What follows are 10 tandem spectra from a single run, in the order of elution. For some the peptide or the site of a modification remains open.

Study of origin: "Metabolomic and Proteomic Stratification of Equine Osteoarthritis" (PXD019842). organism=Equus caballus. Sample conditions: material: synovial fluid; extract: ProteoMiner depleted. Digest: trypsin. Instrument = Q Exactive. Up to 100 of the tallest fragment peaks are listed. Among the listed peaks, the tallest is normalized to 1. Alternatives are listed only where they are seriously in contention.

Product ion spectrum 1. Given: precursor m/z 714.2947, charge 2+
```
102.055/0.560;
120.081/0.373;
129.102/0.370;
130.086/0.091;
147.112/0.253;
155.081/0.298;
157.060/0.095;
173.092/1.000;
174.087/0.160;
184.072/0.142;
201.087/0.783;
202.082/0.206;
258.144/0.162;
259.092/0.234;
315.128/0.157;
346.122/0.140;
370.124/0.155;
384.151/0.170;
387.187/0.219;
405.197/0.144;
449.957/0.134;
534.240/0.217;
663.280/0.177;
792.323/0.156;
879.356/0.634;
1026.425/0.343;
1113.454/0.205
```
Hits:
  AENSFSEEEEEK	confident
Matched intensity: 91%
Labelled peaks: y1 at 147.112, y3 at 405.197, y4 at 534.240, y5 at 663.280, y6 at 792.323, y7 at 879.356, y8 at 1026.425, y9 at 1113.454, b2 at 201.087, b3 at 315.128, y1-H2O at 129.102, y1-NH3 at 130.086, y2-H2O at 258.144, y3-H2O at 387.187, b4-H2O at 384.151, a2 at 173.092, internal NS-CO at 174.087, internal NS-H2O at 184.072, internal NS at 202.082, internal EE at 259.092, internal SEE at 346.122, imm E at 102.055, imm F at 120.081

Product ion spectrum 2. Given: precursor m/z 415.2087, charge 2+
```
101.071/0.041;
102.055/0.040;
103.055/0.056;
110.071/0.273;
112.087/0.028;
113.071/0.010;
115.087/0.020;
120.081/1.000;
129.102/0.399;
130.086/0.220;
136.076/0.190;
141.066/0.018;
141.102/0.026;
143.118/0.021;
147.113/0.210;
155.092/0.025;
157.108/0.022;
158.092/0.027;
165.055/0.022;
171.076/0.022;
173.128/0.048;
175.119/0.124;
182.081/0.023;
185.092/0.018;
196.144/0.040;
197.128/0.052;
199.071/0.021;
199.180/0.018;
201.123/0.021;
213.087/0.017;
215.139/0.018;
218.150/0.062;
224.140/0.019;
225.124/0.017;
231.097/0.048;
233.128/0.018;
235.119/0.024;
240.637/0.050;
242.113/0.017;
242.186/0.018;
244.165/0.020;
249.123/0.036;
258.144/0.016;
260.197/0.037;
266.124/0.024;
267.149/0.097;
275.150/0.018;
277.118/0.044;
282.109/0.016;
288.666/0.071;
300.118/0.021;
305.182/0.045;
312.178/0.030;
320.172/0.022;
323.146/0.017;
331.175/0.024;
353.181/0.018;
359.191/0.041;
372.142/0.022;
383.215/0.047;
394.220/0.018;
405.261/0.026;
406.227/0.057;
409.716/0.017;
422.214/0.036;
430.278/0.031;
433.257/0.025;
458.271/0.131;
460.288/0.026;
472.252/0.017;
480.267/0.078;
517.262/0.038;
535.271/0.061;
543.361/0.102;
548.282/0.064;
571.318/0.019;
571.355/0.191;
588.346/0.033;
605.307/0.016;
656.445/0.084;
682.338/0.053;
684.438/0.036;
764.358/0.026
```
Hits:
  FFETSAK	confident
Matched intensity: 44%
Labelled peaks: y1 at 147.113, y2 at 218.150, y3 at 305.182, y4 at 406.227, y5 at 535.271, y6 at 682.338, y1-H2O at 129.102, y1-NH3 at 130.086, y2-NH3 at 201.123, y5-H2O at 517.262, a2 at 267.149, imm E at 102.055, imm F at 120.081
Likely also present: RYIDTDPAHR (3+, m/z 415.21): y1 at 175.119, y2 at 312.178, b2 at 320.172, y3 at 383.215, b3 at 433.257, y4 at 480.267, b4 at 548.282, b6 at 764.358

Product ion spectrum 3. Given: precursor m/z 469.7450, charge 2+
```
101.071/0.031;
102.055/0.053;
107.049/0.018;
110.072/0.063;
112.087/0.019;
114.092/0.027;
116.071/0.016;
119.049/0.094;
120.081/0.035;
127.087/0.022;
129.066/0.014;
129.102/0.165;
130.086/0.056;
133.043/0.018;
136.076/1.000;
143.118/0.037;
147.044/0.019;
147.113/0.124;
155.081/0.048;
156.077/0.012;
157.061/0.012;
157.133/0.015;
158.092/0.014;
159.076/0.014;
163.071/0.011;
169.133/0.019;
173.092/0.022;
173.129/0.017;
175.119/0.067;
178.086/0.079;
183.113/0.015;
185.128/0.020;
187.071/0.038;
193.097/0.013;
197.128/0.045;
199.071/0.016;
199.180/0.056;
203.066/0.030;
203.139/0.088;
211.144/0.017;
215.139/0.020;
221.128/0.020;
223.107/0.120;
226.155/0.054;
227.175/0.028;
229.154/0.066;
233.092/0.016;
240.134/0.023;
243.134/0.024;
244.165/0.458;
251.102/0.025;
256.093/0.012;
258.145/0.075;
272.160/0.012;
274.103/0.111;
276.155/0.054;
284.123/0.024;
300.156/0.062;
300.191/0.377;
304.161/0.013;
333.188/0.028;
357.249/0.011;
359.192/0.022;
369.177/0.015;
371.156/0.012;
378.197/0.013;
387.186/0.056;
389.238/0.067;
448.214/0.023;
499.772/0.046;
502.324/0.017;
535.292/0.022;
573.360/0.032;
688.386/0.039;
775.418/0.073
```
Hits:
  YSDALLEK	confident
Matched intensity: 47%
Labelled peaks: y1 at 147.113, y2 at 276.155, y3 at 389.238, y4 at 502.324, y5 at 573.360, y6 at 688.386, y7 at 775.418, b2 at 251.102, y1-H2O at 129.102, y1-NH3 at 130.086, y2-H2O at 258.145, b2-H2O at 233.092, a2 at 223.107, internal SDA-H2O at 256.093, internal SDA at 274.103, internal DAL at 300.156, internal SDAL at 387.186, imm E at 102.055, imm Y at 136.076

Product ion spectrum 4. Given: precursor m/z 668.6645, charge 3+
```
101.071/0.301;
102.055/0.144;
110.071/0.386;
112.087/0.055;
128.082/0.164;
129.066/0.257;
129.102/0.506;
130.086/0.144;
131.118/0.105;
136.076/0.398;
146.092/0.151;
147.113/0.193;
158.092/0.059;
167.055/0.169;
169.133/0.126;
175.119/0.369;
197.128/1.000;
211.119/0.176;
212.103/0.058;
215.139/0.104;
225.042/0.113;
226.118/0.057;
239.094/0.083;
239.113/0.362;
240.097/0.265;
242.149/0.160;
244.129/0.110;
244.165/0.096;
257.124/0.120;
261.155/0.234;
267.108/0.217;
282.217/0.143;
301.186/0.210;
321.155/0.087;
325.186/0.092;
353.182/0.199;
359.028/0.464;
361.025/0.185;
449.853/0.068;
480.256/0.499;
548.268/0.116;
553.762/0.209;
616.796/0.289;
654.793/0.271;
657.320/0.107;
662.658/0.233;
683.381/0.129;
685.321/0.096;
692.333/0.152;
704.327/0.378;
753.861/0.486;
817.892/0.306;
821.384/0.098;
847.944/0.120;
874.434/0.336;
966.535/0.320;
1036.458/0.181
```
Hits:
  QQLQVVSDREEPDAAYR	confident
Matched intensity: 44%
Labelled peaks: y1 at 175.119, y4 at 480.256, y6 at 692.333, y7 at 821.384, y9++ at 553.762, y11++ at 654.793, y12++ at 704.327, y13++ at 753.861, y14++ at 817.892, y15++ at 874.434, b2 at 257.124, y1-NH3 at 158.092, y2-NH3 at 321.155, b2-H2O at 239.113, b2-NH3 at 240.097, b3-NH3 at 353.182, a1 at 101.071, precursor-H2O+++ at 662.658, internal QL at 242.149, imm E at 102.055, imm R-NH3 at 112.087, imm Y at 136.076

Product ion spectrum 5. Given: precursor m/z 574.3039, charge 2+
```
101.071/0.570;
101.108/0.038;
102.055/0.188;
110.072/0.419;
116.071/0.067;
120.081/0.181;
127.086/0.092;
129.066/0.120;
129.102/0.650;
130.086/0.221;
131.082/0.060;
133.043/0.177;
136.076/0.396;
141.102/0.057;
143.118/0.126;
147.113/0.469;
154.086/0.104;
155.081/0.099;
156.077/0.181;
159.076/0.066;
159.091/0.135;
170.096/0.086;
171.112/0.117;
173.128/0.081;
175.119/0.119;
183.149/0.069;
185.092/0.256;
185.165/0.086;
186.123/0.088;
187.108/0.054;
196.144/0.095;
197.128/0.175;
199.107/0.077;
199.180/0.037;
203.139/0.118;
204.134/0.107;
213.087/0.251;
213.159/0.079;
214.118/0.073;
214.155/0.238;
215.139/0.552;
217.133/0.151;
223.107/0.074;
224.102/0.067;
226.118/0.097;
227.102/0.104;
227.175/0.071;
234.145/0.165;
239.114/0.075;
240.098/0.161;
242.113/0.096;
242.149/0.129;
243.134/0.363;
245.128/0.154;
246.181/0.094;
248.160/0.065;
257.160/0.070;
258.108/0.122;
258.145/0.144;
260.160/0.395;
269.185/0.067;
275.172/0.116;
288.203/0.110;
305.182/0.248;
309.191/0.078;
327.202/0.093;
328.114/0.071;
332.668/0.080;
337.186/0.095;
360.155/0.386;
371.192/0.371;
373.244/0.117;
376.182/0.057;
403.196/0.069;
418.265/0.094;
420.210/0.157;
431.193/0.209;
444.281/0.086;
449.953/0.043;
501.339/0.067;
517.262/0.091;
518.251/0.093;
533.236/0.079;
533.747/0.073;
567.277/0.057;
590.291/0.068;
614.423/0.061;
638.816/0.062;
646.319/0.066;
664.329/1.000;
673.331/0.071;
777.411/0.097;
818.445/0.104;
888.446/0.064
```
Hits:
  IEQIPFDASK	confident
Matched intensity: 43%
Labelled peaks: y1 at 147.113, y2 at 234.145, y3 at 305.182, y4 at 420.210, y5 at 567.277, y6 at 664.329, y6++ at 332.668, y7 at 777.411, b2 at 243.134, b3 at 371.192, y1-H2O at 129.102, y1-NH3 at 130.086, y6-H2O at 646.319, y8-NH3 at 888.446, a2 at 215.139, internal PFD at 360.155, internal PFDA at 431.193, imm Q at 101.071, imm K at 101.108, imm E at 102.055, imm F at 120.081

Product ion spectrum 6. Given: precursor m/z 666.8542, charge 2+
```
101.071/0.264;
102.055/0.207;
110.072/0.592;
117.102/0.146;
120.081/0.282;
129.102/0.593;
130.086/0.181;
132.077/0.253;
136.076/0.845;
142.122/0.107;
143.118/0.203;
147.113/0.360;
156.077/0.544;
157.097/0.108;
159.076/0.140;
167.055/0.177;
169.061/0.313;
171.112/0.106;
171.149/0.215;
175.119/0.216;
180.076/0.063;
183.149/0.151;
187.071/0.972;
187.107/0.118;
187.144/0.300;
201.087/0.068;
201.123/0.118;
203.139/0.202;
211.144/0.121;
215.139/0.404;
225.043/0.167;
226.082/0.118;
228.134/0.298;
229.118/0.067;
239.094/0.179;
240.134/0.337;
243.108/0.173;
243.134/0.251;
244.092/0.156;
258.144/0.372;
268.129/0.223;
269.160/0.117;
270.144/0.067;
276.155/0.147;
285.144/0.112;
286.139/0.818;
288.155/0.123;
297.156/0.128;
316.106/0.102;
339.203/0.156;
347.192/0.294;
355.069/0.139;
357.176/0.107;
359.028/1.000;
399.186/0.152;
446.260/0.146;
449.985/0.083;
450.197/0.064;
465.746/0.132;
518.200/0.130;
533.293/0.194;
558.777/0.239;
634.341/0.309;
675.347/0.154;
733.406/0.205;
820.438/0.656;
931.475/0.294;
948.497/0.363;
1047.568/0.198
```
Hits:
  EGVVQSVTSVAEK	confident
Matched intensity: 44%
Labelled peaks: y1 at 147.113, y2 at 276.155, y3 at 347.192, y4 at 446.260, y5 at 533.293, y6 at 634.341, y7 at 733.406, y8 at 820.438, y9 at 948.497, y10 at 1047.568, b2 at 187.071, b3 at 286.139, y1-H2O at 129.102, y1-NH3 at 130.086, y9-NH3 at 931.475, y9-H2O++ at 465.746, b2-H2O at 169.061, b3-H2O at 268.129, a1 at 102.055, a2 at 159.076, a3 at 258.144, internal SVT-H2O at 270.144, internal SVT at 288.155, imm Q at 101.071

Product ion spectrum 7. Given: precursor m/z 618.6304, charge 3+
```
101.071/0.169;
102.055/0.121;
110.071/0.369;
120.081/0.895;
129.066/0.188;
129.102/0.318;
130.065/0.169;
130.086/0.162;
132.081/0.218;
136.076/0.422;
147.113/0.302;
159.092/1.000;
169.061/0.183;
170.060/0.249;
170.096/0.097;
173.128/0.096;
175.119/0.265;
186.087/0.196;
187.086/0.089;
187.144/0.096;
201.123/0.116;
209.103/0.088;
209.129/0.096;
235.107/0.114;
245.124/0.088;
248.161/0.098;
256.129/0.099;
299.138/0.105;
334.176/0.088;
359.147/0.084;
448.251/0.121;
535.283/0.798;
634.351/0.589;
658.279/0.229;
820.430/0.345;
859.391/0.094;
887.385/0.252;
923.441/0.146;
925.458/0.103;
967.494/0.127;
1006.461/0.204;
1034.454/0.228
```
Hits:
  AEREGDTQFWVSSVSR	probable
Matched intensity: 57%
Labelled peaks: y1 at 175.119, y4 at 448.251, y5 at 535.283, y6 at 634.351, y7 at 820.430, y8 at 967.494, b6 at 658.279, b8 at 887.385, b9 at 1034.454, y2-NH3 at 245.124, b4-NH3++ at 235.107, a8 at 859.391, a9 at 1006.461, imm Q at 101.071, imm E at 102.055, imm F at 120.081, imm W at 159.092

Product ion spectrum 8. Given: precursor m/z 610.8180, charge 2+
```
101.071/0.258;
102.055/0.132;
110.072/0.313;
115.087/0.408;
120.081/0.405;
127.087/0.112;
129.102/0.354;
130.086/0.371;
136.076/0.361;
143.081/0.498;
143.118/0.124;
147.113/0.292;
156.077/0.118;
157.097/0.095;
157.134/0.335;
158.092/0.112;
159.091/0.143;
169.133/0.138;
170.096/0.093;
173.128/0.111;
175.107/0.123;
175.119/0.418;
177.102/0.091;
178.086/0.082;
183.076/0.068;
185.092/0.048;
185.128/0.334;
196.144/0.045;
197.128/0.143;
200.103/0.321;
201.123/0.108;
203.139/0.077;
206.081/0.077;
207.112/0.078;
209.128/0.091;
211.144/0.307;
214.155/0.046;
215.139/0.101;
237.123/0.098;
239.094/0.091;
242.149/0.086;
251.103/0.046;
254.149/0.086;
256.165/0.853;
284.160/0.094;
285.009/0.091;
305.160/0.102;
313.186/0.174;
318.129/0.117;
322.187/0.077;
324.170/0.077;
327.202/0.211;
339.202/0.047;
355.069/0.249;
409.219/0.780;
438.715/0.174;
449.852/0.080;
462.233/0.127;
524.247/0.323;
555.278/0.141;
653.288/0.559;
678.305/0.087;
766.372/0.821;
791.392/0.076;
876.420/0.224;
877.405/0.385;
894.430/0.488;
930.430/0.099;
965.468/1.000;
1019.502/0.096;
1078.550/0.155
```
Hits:
  AALAQLEDSFR	confident
Matched intensity: 63%
Labelled peaks: y1 at 175.119, y2 at 322.187, y3 at 409.219, y4 at 524.247, y5 at 653.288, y6 at 766.372, y7 at 894.430, y8 at 965.468, y9 at 1078.550, b2 at 143.081, b3 at 256.165, b4 at 327.202, y1-NH3 at 158.092, y2-NH3 at 305.160, y7-H2O at 876.420, y7-NH3 at 877.405, y7-H2O++ at 438.715, a2 at 115.087, internal AL-CO at 157.134, internal AL at 185.128, internal AQ at 200.103, internal QL-CO at 214.155, internal QL at 242.149, internal LAQ at 313.186, imm Q at 101.071, imm E at 102.055, imm F at 120.081

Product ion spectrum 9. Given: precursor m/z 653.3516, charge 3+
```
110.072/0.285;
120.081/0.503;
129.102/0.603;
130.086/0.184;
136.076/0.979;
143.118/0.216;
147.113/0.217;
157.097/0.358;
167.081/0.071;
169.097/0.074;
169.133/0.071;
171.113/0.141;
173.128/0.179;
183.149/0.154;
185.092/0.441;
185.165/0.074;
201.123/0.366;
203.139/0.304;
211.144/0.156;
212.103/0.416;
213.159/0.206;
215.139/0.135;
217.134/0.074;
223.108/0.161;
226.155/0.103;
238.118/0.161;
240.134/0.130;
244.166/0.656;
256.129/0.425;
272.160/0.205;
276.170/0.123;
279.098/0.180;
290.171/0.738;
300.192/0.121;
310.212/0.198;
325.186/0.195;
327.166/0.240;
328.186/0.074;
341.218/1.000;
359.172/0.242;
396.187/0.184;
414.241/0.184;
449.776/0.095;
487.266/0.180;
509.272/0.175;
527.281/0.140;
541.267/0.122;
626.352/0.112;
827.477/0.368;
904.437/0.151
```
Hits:
  SPAASIVYDLNPNFKPPK	confident
Matched intensity: 78%
Labelled peaks: y1 at 147.113, y2 at 244.166, y3 at 341.218, y3++ at 171.113, y7 at 827.477, y7++ at 414.241, b2 at 185.092, b3 at 256.129, b4 at 327.166, b6 at 527.281, b7 at 626.352, b9 at 904.437, y1-H2O at 129.102, y1-NH3 at 130.086, y2-H2O at 226.155, b2-H2O at 167.081, b3-H2O at 238.118, b5-H2O at 396.187, b6-H2O at 509.272, a2 at 157.097, internal PA at 169.097, internal SI-CO at 173.128, internal IV-CO at 185.165, internal SI at 201.123, internal NP at 212.103, internal IV at 213.159, internal PAA at 240.134, internal ASI at 272.160, internal FK at 276.170, internal YD at 279.098, internal SIV at 300.192, internal LNP at 325.186, internal PNF at 359.172, internal PNFK at 487.266, imm F at 120.081, imm Y at 136.076

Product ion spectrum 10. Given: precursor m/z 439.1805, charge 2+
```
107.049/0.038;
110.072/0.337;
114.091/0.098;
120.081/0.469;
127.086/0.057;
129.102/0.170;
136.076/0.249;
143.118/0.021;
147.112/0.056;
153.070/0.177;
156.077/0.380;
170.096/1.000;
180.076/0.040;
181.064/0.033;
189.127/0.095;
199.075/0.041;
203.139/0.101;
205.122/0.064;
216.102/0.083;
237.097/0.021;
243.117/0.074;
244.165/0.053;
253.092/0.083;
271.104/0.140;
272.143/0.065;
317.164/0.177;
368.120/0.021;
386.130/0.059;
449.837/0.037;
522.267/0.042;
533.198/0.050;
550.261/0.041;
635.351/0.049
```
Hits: no confident match